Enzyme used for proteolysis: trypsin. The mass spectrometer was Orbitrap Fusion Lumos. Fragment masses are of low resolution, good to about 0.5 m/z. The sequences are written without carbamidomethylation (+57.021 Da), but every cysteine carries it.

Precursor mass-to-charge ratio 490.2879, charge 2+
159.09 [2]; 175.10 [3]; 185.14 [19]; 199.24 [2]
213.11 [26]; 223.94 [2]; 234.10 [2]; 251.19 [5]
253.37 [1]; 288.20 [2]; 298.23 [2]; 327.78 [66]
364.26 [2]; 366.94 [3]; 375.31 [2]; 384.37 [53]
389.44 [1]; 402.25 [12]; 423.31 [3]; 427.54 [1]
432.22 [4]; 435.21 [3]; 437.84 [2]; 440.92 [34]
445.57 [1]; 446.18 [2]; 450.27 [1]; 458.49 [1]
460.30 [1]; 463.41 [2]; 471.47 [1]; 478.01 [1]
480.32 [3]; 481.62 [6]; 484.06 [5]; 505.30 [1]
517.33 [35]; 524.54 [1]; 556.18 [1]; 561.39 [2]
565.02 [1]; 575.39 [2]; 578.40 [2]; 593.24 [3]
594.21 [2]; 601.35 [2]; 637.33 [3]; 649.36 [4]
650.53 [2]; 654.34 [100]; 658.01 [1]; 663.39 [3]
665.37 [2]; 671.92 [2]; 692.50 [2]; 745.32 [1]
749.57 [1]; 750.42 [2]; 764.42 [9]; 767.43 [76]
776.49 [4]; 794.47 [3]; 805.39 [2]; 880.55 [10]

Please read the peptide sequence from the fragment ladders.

Precursor: m/z 490.2879; charge: 2+; neutral mass: 978.561 Da.

The y ladder begins at 19.018 (water plus a proton) and is read from the C-terminus:
y1 175.10: +156.08 = R
y3 402.25: +227.15 = a gap that fits A + R, or K/Q + V, or L/I + N (order open)
y4 517.33: +115.08 = D
y5 654.34: +137.01 = H
y6 767.43: +113.09 = L/I
y7 880.55: +113.12 = L/I
What is left from the last y ion to MH+: 99.02 = V

b series, reading in from the N-terminus, initial value a proton (1.007):
b2 213.11: +212.10 = a gap that fits D + P, or L/I + V (order open)
b? 578.40: +365.29 = an unassigned stretch
b? 805.39: +226.99 = a gap that fits A + R, or K/Q + V, or L/I + N (order open)
What is left from the last b ion to MH+ less water: 156.17 = R

That gives VLLHD[226.99 Da]R; these steps do not settle the rest. L stands for leucine or isoleucine, which have the same mass.

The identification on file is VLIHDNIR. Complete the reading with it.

Gap 226.99 -> NI (227.127)
Total: 978.561 Da calculated, 978.561 Da from the precursor.

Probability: 0.99
Peak assignments: y1 at 175.10, a2 at 185.14, b2 at 213.11, y5^2 at 327.78, y6^2 at 384.37, y3 at 402.25, y7^2 at 440.92, y4 at 517.33, b5 at 578.40, y5-NH3 at 637.33, y5 at 654.34, y6-NH3 at 750.42, y6 at 767.43, b7 at 805.39, y7 at 880.55